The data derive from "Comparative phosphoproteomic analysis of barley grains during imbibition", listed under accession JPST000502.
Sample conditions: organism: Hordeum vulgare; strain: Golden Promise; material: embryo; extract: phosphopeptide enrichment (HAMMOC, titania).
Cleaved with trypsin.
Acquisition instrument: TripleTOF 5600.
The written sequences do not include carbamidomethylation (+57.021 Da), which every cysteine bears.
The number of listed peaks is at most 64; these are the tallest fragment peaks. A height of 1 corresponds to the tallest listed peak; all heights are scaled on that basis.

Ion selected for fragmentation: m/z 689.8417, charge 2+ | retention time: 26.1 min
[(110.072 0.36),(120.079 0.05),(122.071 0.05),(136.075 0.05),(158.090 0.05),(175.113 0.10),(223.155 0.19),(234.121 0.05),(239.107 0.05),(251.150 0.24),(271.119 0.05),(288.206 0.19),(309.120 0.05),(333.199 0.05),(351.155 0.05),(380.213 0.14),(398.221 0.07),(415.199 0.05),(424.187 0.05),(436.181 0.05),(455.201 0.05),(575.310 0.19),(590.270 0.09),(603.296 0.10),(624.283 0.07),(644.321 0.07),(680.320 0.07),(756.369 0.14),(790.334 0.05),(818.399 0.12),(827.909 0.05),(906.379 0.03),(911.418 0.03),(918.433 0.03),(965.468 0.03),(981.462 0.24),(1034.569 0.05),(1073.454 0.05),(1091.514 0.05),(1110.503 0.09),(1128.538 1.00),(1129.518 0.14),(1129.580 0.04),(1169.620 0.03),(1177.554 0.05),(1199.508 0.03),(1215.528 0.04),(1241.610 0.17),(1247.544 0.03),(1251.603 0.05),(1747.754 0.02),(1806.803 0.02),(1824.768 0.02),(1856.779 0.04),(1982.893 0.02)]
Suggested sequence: HLFYQDASELR
Estimated confidence: firm
Mods: none | Elemental formula: C62H91N17O19 | Calculated monoisotopic mass: 1377.6677 Da | Error: +0.8 ppm | Explained intensity: 61% | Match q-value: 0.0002 | Neutral mass: 1377.669 Da | Order taken from the database: Q5-D6, A7-E9, L10-R11
Peak identities:
110.072 → imm H
120.079 → imm F
136.075 → imm Y
158.090 → y1-NH3+
223.155 → a2+
251.150 → b2+
288.206 → y2+
380.213 → b3-H2O+
398.221 → b3+
575.310 → y5+
818.399 → y7+
981.462 → y8+
1073.454 → b9-H2O+
1110.503 → y9-H2O+
1128.538 → y9+
1241.610 → y10+